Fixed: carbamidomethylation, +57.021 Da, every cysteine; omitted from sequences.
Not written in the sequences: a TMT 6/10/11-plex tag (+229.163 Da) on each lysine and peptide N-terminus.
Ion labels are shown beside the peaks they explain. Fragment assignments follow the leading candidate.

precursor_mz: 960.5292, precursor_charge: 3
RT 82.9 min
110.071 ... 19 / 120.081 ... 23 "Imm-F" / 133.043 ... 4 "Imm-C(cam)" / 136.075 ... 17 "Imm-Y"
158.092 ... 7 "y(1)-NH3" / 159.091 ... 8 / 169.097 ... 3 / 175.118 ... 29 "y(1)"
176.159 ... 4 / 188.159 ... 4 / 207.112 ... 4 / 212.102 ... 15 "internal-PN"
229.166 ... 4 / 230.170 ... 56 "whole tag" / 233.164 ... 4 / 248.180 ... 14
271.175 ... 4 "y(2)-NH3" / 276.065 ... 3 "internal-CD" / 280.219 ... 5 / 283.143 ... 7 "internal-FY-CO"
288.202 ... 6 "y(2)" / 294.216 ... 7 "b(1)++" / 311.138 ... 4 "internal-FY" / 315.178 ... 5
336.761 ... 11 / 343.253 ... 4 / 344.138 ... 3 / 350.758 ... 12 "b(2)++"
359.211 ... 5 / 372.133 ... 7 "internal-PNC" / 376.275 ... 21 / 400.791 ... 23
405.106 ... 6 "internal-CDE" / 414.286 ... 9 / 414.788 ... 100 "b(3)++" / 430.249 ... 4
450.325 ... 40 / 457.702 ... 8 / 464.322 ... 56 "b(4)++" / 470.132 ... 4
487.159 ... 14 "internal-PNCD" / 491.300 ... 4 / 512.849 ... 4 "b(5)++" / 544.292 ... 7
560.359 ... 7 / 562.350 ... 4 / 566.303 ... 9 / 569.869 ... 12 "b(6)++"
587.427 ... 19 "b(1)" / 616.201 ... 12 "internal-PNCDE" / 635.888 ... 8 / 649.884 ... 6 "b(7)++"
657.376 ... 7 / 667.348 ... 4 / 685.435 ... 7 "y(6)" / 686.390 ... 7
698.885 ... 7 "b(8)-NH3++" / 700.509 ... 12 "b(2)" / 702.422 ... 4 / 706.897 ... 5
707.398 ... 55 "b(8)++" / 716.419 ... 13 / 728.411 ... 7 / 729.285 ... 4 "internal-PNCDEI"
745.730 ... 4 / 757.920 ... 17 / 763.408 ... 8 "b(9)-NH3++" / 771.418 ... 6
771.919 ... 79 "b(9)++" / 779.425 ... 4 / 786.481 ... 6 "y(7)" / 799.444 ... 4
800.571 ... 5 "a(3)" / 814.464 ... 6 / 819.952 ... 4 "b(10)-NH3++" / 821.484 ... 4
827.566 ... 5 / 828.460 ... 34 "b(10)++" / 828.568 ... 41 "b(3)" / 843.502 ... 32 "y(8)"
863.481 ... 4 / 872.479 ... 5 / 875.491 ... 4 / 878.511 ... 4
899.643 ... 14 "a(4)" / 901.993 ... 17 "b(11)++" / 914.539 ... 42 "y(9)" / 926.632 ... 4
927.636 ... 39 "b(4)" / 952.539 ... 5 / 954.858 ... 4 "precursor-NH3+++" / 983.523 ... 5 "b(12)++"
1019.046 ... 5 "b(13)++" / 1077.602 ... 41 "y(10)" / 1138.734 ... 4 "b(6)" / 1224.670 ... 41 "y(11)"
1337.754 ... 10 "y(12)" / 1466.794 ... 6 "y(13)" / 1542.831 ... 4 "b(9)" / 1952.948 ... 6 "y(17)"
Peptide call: KIQVPNCDEIFYAGTGNLLLR, 99%
Formula: C124[13C]8H213N31[15N]2O36S; Error: -4.3 ppm; Share of listed intensity explained: 72%; Cleavages seen: 17 of 20; Protein match: Coatomer subunit alpha (Copa, Q8CIE6); Residues: 447-467; Taxon: Mus musculus; Residues the ladder does not order: G16-L19

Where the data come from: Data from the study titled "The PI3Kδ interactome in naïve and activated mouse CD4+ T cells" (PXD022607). organism=Mus musculus. Enzymatic digestion was performed using trypsin. Mass spectrometer Q Exactive Plus, fragmentation HCD.